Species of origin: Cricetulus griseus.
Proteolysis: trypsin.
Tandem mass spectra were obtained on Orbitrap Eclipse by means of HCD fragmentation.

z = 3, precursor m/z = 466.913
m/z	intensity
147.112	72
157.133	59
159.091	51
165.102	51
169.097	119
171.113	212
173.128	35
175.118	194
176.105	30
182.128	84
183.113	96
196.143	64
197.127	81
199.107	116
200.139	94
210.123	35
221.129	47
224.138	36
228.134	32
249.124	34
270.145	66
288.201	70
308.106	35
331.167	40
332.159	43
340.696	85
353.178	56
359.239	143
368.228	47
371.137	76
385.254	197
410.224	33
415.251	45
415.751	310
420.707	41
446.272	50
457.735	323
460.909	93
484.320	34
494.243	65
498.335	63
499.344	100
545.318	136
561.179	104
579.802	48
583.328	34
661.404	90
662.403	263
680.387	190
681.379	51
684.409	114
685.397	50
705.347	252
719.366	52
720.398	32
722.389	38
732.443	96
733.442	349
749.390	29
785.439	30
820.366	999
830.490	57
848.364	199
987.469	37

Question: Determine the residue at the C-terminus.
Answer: Arginine, symbol R.

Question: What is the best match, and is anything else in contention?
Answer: QLAVFC[Carbamidomethyl]PHSALR, confident, 99%

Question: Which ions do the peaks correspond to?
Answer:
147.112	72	none
157.133	59	none
159.091	51	none
165.102	51	none
169.097	119	none
171.113	212	none
173.128	35	none
175.118	194	y1
176.105	30	none
182.128	84	none
183.113	96	none
196.143	64	none
197.127	81	none
199.107	116	none
200.139	94	none
210.123	35	none
221.129	47	none
224.138	36	b2-H2O
228.134	32	none
249.124	34	none
270.145	66	none
288.201	70	y2
308.106	35	none
331.167	40	none
332.159	43	none
340.696	85	y6++
353.178	56	none
359.239	143	y3
368.228	47	none
371.137	76	none
385.254	197	none
410.224	33	none
415.251	45	none
415.751	310	none
420.707	41	y7++
446.272	50	y4
457.735	323	none
460.909	93	prec-H2O+++
484.320	34	none
494.243	65	y8++
498.335	63	none
499.344	100	none
545.318	136	none
561.179	104	none
579.802	48	none
583.328	34	y5
661.404	90	none
662.403	263	none
680.387	190	y6
681.379	51	none
684.409	114	none
685.397	50	none
705.347	252	none
719.366	52	none
720.398	32	none
722.389	38	none
732.443	96	none
733.442	349	none
749.390	29	none
785.439	30	none
820.366	999	none
830.490	57	none
848.364	199	none
987.469	37	y8
Probable second peptide in the scan: TPAYIPIR, 2+, precursor 465.77. Ions: b2 199.107, b3 270.145, y3 385.254, y4 498.335, y5 661.404, y6 732.443